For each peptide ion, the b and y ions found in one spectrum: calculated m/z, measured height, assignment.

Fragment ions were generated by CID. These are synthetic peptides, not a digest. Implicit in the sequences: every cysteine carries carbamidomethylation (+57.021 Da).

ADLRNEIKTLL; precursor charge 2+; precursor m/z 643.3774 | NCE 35
- m/z: 550.345 Int.: 1000 [y9++]
- m/z: 577.830 Int.: 240 [b10++]
- m/z: 812.426 Int.: 230 [b7]
- m/z: 940.521 Int.: 190 [b8]
- m/z: 521.288 Int.: 180 [b9++]
- m/z: 699.342 Int.: 80 [b6]
- m/z: 587.413 Int.: 60 [y5]
- m/z: 470.764 Int.: 50 [b8++]
- m/z: 474.329 Int.: 50 [y4]
- m/z: 456.257 Int.: 40 [b4]
- m/z: 570.299 Int.: 30 [b5]
- m/z: 607.859 Int.: 30 [y10++]
- m/z: 187.071 Int.: 20 [b2]
- m/z: 830.498 Int.: 20 [y7]
- m/z: 245.186 Int.: 10 [y2]
- m/z: 346.234 Int.: 10 [y3]
- m/z: 1041.569 Int.: 10 [b9]

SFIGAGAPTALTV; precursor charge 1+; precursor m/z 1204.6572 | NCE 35
- m/z: 601.356 Int.: 1000 [y6]
- m/z: 986.531 Int.: 900 [b11]
- m/z: 1087.578 Int.: 530 [b12]
- m/z: 873.446 Int.: 330 [b10]
- m/z: 857.473 Int.: 280 [y10]
- m/z: 970.557 Int.: 180 [y11]
- m/z: 729.414 Int.: 130 [y8]
- m/z: 800.451 Int.: 110 [y9]
- m/z: 672.393 Int.: 100 [y7]
- m/z: 802.409 Int.: 90 [b9]
- m/z: 604.309 Int.: 60 [b7]
- m/z: 701.362 Int.: 20 [b8]
- m/z: 1117.625 Int.: 10 [y12]

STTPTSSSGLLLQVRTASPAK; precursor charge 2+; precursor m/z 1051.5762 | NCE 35
- m/z: 907.013 Int.: 1000 [y18++]
- m/z: 957.548 Int.: 630 [y9]
- m/z: 1070.632 Int.: 310 [y10]
- m/z: 1183.716 Int.: 260 [y11]
- m/z: 1787.950 Int.: 220 [b18]
- m/z: 829.489 Int.: 210 [y8]
- m/z: 1353.821 Int.: 200 [y13]
- m/z: 730.421 Int.: 190 [y7]
- m/z: 858.486 Int.: 180 [y17++]
- m/z: 1440.853 Int.: 130 [y14]
- m/z: 1528.833 Int.: 110 [b15]
- m/z: 1527.885 Int.: 100 [y15]
- m/z: 1700.918 Int.: 100 [b17]
- m/z: 807.962 Int.: 90 [y16++]
- m/z: 978.523 Int.: 80 [b20++]
- m/z: 315.203 Int.: 70 [y3]
- m/z: 943.005 Int.: 70 [b19++]
- m/z: 1296.800 Int.: 70 [y12]
- m/z: 1813.018 Int.: 70 [y18]
- m/z: 402.235 Int.: 60 [y4]
- m/z: 1008.060 Int.: 60 [y20++]
- m/z: 574.320 Int.: 50 [y6]
- m/z: 764.446 Int.: 50 [y15++]
- m/z: 1614.917 Int.: 50 [y16]
- m/z: 919.437 Int.: 40 [b10]
- m/z: 1032.521 Int.: 40 [b11]
- m/z: 677.414 Int.: 30 [y13++]
- m/z: 720.930 Int.: 30 [y14++]
- m/z: 1145.605 Int.: 30 [b12]
- m/z: 1629.881 Int.: 30 [b16]
- m/z: 1715.965 Int.: 30 [y17]
- m/z: 473.272 Int.: 20 [y5]
- m/z: 648.904 Int.: 20 [y12++]
- m/z: 749.331 Int.: 20 [b8]
- m/z: 894.479 Int.: 20 [b18++]
- m/z: 1372.732 Int.: 20 [b14]
- m/z: 488.235 Int.: 10 [b5]
- m/z: 575.267 Int.: 10 [b6]
- m/z: 662.299 Int.: 10 [b7]
- m/z: 806.353 Int.: 10 [b9]
- m/z: 815.444 Int.: 10 [b16++]
- m/z: 1273.663 Int.: 10 [b13]